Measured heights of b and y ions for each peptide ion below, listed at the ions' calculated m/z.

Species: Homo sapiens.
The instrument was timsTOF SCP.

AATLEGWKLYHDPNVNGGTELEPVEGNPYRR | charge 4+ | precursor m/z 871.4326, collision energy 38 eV
244.129  100 [b_3]
357.213  26 [b_4]
381.704  39 [y_6 2+]
446.225  22 [y_7 2+]
486.256  50 [b_5]
544.286  58 [y_9 2+]
591.336  84 [y_4]
608.807  49 [y_10 2+]
635.833  74 [b_11 2+]
665.349  52 [y_11 2+]
693.346  71 [b_12 2+]
729.357  42 [b_7]
729.870  42 [y_12 2+]
741.872  47 [b_13 2+]
762.401  45 [y_6]
798.894  33 [b_14 2+]
837.416  46 [y_15 2+]
894.437  34 [y_16 2+]
943.971  43 [y_17 2+]
970.536  33 [b_9]
1049.519  51 [y_19 2+]
1107.033  64 [y_20 2+]
1216.607  35 [y_10]

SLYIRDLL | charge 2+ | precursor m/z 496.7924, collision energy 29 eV
364.187  8 [b_3]
516.314  48 [y_4]
629.398  100 [y_5]
633.372  44 [b_5]
792.461  25 [y_6]
861.483  39 [b_7]
905.545  8 [y_7]

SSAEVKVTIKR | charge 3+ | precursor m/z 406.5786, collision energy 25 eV
246.108  26 [b_3]
308.711  42 [y_5 2+]
372.758  52 [y_6 2+]
375.151  34 [b_4]
416.298  24 [y_3]
422.292  46 [y_7 2+]
486.814  21 [y_8 2+]
517.346  69 [y_4]
522.332  45 [y_9 2+]
565.848  30 [y_10 2+]
602.314  35 [b_6]
616.414  100 [y_5]
744.509  44 [y_6]
843.577  18 [y_7]
915.515  37 [b_9]

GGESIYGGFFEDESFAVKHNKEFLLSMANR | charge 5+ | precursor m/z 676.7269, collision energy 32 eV
331.125  47 [b_4]
360.199  62 [y_3]
444.209  60 [b_5]
491.239  100 [y_4]
578.271  59 [y_5]
691.356  78 [y_6]
721.315  68 [b_8]
804.440  47 [y_7]

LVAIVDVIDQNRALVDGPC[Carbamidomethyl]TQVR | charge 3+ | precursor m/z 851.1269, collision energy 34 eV
213.160  94 [b_2]
284.197  80 [b_3]
397.281  67 [b_4]
409.203  48 [y_7 2+]
496.349  46 [b_5]
503.294  27 [y_4]
572.793  100 [y_10 2+]
611.376  39 [b_6]
704.401  62 [b_13 2+]
710.445  57 [b_7]
743.383  62 [y_13 2+]
760.377  65 [y_6]
760.943  63 [b_14 2+]
810.478  49 [b_15 2+]
817.398  68 [y_7]
867.991  57 [b_16 2+]
921.468  70 [y_16 2+]
932.425  24 [y_8]
938.556  63 [b_9]
971.002  28 [y_17 2+]
1028.516  43 [y_18 2+]
1031.494  15 [y_9]
1078.050  69 [y_19 2+]
1170.110  30 [y_21 2+]

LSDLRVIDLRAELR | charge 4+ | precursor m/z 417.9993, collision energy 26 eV
288.203  47 [y_2]
316.150  58 [b_3]
379.238  100 [y_6 2+]
417.246  66 [y_3]
488.283  60 [y_4]
493.293  55 [y_8 2+]
542.827  47 [y_9 2+]
585.336  26 [b_5]

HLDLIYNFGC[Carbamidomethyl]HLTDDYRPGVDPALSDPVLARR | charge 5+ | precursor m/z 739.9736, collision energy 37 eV
251.150  20 [b_2]
356.235  100 [y_6 2+]
366.177  37 [b_3]
402.257  30 [y_3]
479.261  34 [b_4]
513.806  34 [y_9 2+]
515.341  20 [y_4]
537.274  30 [b_9 2+]
549.325  16 [y_10 2+]
592.345  23 [b_5]
597.851  28 [y_11 2+]
614.410  14 [y_5]
655.365  20 [y_12 2+]
685.819  20 [b_11 2+]
711.462  28 [y_6]
733.410  22 [y_14 2+]
742.361  18 [b_12 2+]
755.409  30 [b_6]
826.489  17 [y_7]
850.398  9 [b_14 2+]
859.987  18 [y_16 2+]
869.452  25 [b_7]
907.912  25 [b_15 2+]
913.521  4 [y_8]
941.518  14 [y_17 2+]
1016.520  14 [b_8]

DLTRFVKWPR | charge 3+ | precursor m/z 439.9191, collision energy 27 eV
272.172  68 [y_2]
458.251  100 [y_3]
486.267  21 [b_4]
545.319  45 [y_8 2+]
586.346  40 [y_4]
633.336  84 [b_5]

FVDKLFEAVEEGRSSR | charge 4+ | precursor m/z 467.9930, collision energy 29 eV
262.151  36 [y_2]
281.656  39 [y_5 2+]
346.178  33 [y_6 2+]
349.183  31 [y_3]
410.699  50 [y_7 2+]
460.233  30 [y_8 2+]
495.752  100 [y_9 2+]
560.273  12 [y_10 2+]
562.306  26 [y_5]
633.807  30 [y_11 2+]
690.349  77 [y_12 2+]
691.348  21 [y_6]
750.419  15 [b_6]
754.397  20 [y_13 2+]
811.910  26 [y_14 2+]
820.391  35 [y_7]
950.498  23 [b_8]
990.496  14 [y_9]

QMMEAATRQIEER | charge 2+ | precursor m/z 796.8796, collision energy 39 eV
304.162  70 [y_2]
391.147  69 [b_3]
433.204  100 [y_3]
674.347  79 [y_5]
830.448  70 [y_6]
1289.598  39 [b_11]

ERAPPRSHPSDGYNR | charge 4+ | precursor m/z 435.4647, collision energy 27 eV
286.151  65 [b_2]
289.162  50 [y_2]
357.188  37 [b_3]
397.717  100 [b_7 2+]
404.683  63 [y_7 2+]
452.225  55 [y_3]
466.246  48 [b_8 2+]
509.247  31 [y_4]
514.773  36 [b_9 2+]
624.274  53 [y_5]
643.305  23 [y_11 2+]
711.306  53 [y_6]
727.350  9 [y_13 2+]
794.427  69 [b_7]

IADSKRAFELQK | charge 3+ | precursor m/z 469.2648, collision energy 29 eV
258.145  33 [b_5 2+]
259.153  40 [y_4 2+]
275.171  50 [y_2]
388.255  68 [y_3]
509.769  50 [b_9 2+]
510.303  46 [y_8 2+]
517.298  39 [y_4]
553.819  38 [y_9 2+]
566.311  36 [b_10 2+]
611.333  35 [y_10 2+]
646.852  100 [y_11 2+]
671.383  21 [b_6]
735.404  21 [y_6]
1018.532  35 [b_9]

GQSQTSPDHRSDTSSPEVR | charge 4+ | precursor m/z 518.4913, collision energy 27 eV
274.187  40 [y_2]
403.230  62 [y_3]
469.702  100 [b_9 2+]
489.230  78 [y_9 2+]
500.283  48 [y_4]
567.281  78 [y_10 2+]
587.315  51 [y_5]
635.810  75 [y_11 2+]
741.850  53 [y_13 2+]
775.394  28 [y_7]
785.366  51 [y_14 2+]
835.890  97 [y_15 2+]
890.421  61 [y_8]
977.453  40 [y_9]

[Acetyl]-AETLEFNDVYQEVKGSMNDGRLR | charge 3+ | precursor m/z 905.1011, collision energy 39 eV
222.656  16 [y_3 2+]
243.098  53 [b_2]
251.166  84 [y_4 2+]
308.680  48 [y_5 2+]
344.145  80 [b_3]
365.701  58 [y_6 2+]
457.229  70 [b_4]
501.326  45 [y_4]
503.248  52 [y_9 2+]
567.296  81 [y_10 2+]
586.272  100 [b_5]
616.353  34 [y_5]
616.830  73 [y_11 2+]
681.351  46 [y_12 2+]
745.381  45 [y_13 2+]
826.912  44 [y_14 2+]
847.383  35 [b_7]
861.436  52 [y_7]
876.447  52 [y_15 2+]
883.418  77 [b_15 2+]
933.960  45 [y_16 2+]
962.410  32 [b_8]
990.981  51 [y_17 2+]
992.454  38 [b_17 2+]
1005.489  33 [y_9]
1061.479  20 [b_9]
1064.516  78 [y_18 2+]
1129.037  52 [y_19 2+]
1185.579  7 [y_20 2+]
1236.103  42 [y_21 2+]